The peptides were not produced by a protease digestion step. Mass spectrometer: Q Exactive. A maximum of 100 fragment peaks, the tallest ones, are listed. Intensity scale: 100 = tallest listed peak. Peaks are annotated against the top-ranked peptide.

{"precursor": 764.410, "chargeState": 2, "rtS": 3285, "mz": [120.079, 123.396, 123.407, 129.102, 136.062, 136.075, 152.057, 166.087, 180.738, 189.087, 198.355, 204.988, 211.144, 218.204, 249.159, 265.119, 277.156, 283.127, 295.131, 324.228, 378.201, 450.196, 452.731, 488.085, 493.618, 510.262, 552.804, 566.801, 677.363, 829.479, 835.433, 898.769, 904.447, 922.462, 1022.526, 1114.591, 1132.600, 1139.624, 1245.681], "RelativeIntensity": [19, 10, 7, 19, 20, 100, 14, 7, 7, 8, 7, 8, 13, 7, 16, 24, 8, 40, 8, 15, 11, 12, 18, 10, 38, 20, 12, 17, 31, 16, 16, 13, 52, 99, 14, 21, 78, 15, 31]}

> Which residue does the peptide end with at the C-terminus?
Threonine, symbol T.

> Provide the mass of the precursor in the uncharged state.
Neutral mass: 1526.805 Da; formula: (m/z − 1.00728) × 2.

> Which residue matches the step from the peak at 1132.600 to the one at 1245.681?
The interval measures 113.081 and matches leucine or isoleucine (L/I), residue mass 113.084.

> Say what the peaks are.
283.127 y2
189.087 b2
450.196 b4
677.363 b6
835.433 b8
922.462 b9
510.262 b10++
1132.600 b11
566.801 b11++
1245.681 b12
265.119 y2-H2O
378.201 y3-H2O
904.447 b9-H2O
452.731 b9-H2O++
1114.591 b11-H2O
211.144 internal PL
249.159 internal LY-CO
277.156 internal LY
324.228 internal PLL
120.079 Imm-F
136.075 Imm-Y

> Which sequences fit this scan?
TSNFKVSASPLLYT (high, 99%)

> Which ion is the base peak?
m/z 136.075 is due to Imm-Y, that is, the immonium ion of tyrosine.

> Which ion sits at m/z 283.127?
At m/z 283.127: y2, corresponding to the last 2 residues (YT), charge 1+.

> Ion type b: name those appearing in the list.
b2, b4, b6, b8, b9, b10, b11 and b12.